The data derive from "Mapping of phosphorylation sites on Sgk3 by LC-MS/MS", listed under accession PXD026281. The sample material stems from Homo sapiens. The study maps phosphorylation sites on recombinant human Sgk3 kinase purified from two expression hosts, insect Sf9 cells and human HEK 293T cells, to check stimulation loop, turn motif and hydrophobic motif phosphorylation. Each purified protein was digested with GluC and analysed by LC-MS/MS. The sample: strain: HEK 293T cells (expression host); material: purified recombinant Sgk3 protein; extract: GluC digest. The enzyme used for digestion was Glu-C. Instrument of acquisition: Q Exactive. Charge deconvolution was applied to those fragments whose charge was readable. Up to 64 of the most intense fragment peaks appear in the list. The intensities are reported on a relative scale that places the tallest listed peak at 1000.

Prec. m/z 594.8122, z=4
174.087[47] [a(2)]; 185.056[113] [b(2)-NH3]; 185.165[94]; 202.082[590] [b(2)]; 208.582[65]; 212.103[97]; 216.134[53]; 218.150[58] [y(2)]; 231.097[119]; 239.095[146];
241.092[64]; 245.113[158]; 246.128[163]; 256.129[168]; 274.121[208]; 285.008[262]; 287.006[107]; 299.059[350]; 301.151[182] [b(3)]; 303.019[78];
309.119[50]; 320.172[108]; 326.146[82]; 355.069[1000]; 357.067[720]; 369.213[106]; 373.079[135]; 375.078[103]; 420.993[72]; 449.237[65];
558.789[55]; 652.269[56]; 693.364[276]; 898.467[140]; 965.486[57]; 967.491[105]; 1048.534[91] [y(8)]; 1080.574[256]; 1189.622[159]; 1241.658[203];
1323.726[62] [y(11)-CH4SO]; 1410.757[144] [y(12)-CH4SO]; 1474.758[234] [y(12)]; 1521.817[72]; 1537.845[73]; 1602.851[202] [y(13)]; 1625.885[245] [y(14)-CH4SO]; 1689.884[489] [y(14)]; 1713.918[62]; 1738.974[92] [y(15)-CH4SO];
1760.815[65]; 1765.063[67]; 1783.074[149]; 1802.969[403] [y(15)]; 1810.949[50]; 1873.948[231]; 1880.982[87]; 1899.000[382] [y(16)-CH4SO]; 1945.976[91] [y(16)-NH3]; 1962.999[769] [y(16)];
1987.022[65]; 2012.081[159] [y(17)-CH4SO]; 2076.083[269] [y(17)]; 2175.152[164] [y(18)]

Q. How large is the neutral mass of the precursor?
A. The m/z less the proton mass (1.00728), all multiplied by 4, is 2375.220 Da.

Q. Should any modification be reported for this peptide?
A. Affirmative: carbamidomethylation on C5 and oxidation on M18.

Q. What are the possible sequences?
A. SNVLC(cam)LSKSPNKHNRLYM(ox)KA
ID confidence: highly likely, 90%
Close rivals: SNVLC(cam)LSKSPNKH(ox)NRLYMKA (less likely, 10%)

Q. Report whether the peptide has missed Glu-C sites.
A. No missed sites.